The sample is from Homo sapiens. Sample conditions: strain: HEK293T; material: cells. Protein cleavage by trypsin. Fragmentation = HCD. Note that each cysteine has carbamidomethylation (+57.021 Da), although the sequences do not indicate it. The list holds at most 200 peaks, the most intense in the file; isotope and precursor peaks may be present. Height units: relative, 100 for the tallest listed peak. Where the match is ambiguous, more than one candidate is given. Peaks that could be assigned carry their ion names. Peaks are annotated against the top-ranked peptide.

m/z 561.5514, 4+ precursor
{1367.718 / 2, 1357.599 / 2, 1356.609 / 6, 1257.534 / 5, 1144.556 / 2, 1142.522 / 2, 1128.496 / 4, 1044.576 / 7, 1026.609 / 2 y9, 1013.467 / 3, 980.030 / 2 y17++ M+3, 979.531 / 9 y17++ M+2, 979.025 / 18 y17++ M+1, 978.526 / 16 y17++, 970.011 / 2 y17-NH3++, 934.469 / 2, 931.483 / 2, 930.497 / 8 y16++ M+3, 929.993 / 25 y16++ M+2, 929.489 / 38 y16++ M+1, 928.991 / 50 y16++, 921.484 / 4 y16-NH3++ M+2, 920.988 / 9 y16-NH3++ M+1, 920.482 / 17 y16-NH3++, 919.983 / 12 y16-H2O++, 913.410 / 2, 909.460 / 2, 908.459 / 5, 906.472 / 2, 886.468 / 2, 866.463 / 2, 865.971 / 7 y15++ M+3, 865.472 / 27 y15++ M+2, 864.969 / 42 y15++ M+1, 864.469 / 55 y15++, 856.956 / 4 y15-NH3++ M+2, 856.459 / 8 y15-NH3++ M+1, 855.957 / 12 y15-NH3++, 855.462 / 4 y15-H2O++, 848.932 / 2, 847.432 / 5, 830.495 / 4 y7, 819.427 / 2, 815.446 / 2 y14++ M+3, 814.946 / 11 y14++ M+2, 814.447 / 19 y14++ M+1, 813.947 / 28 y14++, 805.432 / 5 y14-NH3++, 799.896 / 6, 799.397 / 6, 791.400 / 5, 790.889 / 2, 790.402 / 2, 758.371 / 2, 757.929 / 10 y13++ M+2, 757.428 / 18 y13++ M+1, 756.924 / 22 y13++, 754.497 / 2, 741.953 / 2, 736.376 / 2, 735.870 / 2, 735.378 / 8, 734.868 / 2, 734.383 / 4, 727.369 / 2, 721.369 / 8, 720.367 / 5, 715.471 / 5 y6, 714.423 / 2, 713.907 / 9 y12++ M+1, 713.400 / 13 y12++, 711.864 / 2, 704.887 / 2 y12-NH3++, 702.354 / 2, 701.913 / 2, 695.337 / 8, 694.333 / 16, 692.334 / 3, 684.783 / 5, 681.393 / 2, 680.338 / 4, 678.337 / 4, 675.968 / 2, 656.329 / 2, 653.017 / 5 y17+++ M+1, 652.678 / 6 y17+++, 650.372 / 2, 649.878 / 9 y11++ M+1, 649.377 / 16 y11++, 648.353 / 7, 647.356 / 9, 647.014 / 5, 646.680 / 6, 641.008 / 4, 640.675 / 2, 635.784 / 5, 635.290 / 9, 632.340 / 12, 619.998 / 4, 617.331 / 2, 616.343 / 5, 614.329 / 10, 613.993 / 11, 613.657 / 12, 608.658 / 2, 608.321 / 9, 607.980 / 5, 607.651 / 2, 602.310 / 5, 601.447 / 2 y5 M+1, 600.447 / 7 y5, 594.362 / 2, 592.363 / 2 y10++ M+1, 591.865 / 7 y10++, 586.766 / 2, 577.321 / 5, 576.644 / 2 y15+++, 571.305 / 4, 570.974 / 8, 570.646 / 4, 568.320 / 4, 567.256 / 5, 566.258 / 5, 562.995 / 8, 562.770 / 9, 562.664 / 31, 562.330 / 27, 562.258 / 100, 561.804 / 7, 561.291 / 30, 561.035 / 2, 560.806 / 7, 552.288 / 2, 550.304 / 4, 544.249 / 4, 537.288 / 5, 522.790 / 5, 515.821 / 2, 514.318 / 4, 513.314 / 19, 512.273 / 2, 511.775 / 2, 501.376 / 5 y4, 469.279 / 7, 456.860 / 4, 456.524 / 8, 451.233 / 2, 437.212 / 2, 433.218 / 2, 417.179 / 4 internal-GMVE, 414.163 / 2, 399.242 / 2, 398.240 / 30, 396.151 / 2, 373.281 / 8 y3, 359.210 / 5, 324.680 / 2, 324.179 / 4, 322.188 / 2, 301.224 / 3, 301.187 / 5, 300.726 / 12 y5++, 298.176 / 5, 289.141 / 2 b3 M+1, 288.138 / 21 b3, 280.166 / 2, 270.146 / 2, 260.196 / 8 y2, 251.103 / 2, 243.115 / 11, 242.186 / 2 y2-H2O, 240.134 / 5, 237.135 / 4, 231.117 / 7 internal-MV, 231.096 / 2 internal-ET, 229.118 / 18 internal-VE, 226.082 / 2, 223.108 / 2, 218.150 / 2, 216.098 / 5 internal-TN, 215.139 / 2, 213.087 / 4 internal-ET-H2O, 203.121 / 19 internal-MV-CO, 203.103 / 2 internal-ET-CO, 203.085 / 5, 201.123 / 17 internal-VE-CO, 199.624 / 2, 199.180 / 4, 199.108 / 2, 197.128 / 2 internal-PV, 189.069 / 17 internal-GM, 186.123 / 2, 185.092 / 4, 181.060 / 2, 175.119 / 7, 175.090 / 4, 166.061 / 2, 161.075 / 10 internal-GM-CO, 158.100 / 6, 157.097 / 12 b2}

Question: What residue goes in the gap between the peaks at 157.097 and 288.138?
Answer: It works out to 131.041, which fits methionine (M) (residue mass 131.040).

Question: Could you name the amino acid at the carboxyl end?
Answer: The residue is lysine (K).

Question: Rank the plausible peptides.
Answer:
1. VGMVETNSQDRPVDDVKIIK: 99%